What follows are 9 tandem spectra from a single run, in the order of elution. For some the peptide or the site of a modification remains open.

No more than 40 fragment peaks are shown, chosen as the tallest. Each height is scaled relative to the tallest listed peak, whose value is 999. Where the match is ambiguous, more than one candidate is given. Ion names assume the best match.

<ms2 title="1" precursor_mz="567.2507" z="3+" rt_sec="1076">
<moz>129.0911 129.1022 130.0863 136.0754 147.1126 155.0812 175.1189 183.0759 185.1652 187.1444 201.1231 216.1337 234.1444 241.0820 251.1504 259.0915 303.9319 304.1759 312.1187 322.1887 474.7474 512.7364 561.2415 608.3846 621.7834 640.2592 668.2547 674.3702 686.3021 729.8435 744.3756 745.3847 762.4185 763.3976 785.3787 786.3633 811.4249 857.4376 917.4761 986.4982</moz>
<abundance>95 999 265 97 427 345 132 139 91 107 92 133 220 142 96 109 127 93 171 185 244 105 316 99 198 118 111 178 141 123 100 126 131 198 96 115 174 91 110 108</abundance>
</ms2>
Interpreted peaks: 147.1126 (y1), 234.1444 (y2), 763.3976 (y7), 621.7834 (y11(2+)), 686.3021 (y12(2+)), 129.1022 (y1-H2O), 130.0863 (y1-NH3), 216.1337 (y2-H2O), 745.3847 (y7-H2O), 183.0759 (b2-NH3), 312.1187 (b3-NH3), 561.2415 (parent-H2O(3+))
Best candidate: QAEEAEEQSNTNLSK and a sodium ion in place of a proton (+21.982 Da), position not fixed by the fragments [40%]

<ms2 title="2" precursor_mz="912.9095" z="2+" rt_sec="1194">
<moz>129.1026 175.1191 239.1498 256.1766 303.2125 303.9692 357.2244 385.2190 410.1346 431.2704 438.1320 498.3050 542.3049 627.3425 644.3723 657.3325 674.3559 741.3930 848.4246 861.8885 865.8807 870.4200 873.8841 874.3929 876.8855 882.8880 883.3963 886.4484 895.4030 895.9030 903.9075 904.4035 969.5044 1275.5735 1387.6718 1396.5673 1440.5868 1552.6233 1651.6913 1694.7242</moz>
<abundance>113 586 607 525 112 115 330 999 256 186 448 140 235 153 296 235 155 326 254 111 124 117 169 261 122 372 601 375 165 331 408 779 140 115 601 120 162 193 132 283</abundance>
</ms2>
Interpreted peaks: 175.1191 (y1), 303.2125 (y2), 431.2704 (y3), 674.3559 (y5), 1440.5868 (y11), 256.1766 (b2), 385.2190 (b3), 498.3050 (b4), 627.3425 (b5), 741.3930 (b6), 870.4200 (b7), 969.5044 (b8), 542.3049 (y4-H2O), 657.3325 (y5-NH3), 1552.6233 (y12-NH3), 239.1498 (b2-NH3), 357.2244 (a3), 903.9075 (parent-H2O(2+)), 904.4035 (parent-NH3(2+))
Best candidate: VRELENEVENEQKR plus an iron(III) ion in place of three protons (+52.911 Da), site not determined [90%]

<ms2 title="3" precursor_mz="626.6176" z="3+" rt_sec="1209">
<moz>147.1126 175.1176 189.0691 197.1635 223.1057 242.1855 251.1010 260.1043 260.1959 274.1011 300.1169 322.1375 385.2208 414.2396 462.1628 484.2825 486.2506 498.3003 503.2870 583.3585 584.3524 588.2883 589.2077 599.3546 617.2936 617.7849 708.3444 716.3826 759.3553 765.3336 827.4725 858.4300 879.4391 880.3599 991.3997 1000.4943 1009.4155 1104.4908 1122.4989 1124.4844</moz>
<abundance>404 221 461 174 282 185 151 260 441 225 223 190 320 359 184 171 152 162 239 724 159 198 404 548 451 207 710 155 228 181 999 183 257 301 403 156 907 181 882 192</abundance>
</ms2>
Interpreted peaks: 175.1176 (y1), 503.2870 (y4), 827.4725 (y7), 414.2396 (y7(2+)), 708.3444 (y13(2+)), 189.0691 (b2), 260.1043 (b3), 462.1628 (b5), 584.3524 (y5-H2O), 274.1011 (int ASD), 300.1169 (int SDP), 589.2077 (int PSDSSD)
Best candidate: MGASDPSDSSDPQVAKER as its M+1 isotope [90%]

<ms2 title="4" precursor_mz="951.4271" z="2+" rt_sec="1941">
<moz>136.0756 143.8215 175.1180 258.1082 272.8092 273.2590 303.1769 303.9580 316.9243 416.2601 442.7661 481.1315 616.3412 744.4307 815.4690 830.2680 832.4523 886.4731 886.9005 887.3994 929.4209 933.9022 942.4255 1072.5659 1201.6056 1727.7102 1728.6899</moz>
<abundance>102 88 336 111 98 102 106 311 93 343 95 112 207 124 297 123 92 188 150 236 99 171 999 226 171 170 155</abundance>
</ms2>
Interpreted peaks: 175.1180 (y1), 303.1769 (y2), 416.2601 (y3), 616.3412 (y5), 744.4307 (y6), 815.4690 (y7), 1072.5659 (y9), 1201.6056 (y10), 886.9005 (y14(2+)), 258.1082 (b2), 830.2680 (b6), 1727.7102 (b14), 942.4255 (parent-H2O(2+)), 136.0756 (Imm-Y), 887.3994 (y14(2+)+i)
Best candidate: EQYEEEQEAKAELQR, carrying a sodium ion in place of a proton (+21.982 Da) at an undetermined site [90%]

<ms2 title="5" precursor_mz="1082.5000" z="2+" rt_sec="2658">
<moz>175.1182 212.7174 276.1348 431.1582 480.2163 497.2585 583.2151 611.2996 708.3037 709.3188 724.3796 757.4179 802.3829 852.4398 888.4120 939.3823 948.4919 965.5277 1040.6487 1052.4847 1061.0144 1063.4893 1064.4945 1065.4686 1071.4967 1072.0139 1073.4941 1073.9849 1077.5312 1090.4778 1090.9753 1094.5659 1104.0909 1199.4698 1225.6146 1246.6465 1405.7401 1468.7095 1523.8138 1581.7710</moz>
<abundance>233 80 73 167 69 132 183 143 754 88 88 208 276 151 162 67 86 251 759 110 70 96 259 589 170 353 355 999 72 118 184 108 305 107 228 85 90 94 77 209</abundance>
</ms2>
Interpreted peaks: 175.1182 (y1), 497.2585 (y4), 611.2996 (y5), 724.3796 (y6), 852.4398 (y7), 965.5277 (y8), 1094.5659 (y9), 1225.6146 (y10), 1468.7095 (y12), 1581.7710 (y13), 583.2151 (b5), 939.3823 (b8), 1199.4698 (b10), 948.4919 (y8-NH3), 1077.5312 (y9-NH3), 1073.4941 (parent-H2O(2+)), 1073.9849 (parent-NH3(2+))
Best candidate: KMEGDLNEMEIQLNHANR plus a sodium ion in place of a proton (+21.982 Da), site not determined [90%]

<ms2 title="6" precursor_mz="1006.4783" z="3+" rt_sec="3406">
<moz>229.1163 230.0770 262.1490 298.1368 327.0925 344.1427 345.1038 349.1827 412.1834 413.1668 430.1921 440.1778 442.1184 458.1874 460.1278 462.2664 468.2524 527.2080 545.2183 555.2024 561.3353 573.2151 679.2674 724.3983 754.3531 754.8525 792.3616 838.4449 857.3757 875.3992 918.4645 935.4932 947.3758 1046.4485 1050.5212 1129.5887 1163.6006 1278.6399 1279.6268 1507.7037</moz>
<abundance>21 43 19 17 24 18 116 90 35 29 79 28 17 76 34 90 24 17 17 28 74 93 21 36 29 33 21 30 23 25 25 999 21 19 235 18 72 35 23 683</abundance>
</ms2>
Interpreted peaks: none
Best candidate: no confident match

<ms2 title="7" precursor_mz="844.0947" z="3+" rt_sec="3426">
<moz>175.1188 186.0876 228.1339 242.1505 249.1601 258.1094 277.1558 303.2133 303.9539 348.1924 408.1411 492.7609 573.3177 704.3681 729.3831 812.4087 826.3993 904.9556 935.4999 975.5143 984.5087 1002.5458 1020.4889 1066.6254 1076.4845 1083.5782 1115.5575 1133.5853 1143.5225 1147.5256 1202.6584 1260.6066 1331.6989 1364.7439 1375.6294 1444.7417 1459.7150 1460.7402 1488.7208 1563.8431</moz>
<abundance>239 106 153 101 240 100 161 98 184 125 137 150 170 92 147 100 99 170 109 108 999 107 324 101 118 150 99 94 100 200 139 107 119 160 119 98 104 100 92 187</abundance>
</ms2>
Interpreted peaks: 175.1188 (y1), 729.3831 (y6), 984.5087 (y9), 492.7609 (y9(2+)), 1083.5782 (y10), 1364.7439 (y13), 277.1558 (b2), 348.1924 (b3), 1147.5256 (b11-H2O), 249.1601 (a2), 228.1339 (int GLG)
Best candidate: IYAMNSEGLGEPALVPGTPKAEER as its M+1 isotope [90%]

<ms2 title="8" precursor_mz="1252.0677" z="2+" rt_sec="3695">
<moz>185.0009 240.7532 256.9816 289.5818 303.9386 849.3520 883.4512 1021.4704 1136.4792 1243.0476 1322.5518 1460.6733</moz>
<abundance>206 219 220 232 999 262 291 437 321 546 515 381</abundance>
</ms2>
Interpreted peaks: 1021.4704 (y8), 1136.4792 (y9), 1322.5518 (y10), 1243.0476 (parent-NH3(2+))
Best candidate: QGPHFAEYLHWDVTEEC(+57.02)EVR as its M+1 isotope [60%]

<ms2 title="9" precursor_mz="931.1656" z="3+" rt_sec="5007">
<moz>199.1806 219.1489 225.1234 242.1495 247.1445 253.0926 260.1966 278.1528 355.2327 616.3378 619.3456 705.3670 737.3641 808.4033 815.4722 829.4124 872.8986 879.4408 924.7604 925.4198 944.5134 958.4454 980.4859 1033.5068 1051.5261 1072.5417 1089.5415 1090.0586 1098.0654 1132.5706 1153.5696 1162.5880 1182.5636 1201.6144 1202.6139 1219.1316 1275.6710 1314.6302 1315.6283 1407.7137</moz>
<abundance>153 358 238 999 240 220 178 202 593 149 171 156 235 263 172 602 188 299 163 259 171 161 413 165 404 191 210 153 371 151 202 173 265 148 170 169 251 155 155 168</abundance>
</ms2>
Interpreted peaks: 260.1966 (y2), 1098.0654 (y18(2+)), 1162.5880 (y19(2+)), 1219.1316 (y20(2+)), 1275.6710 (y21(2+)), 242.1495 (b2), 355.2327 (b3), 1089.5415 (b18(2+)), 1153.5696 (b19(2+)), 225.1234 (b2-NH3)
Best candidate: LQLLEPFDKWDGKDLEDLQILIK + a sodium ion in place of a proton (+21.982 Da) (site open) [40%]

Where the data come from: Organism(s): Mus musculus. Enzyme: trypsin. These are HCD spectra acquired on Q Exactive HF.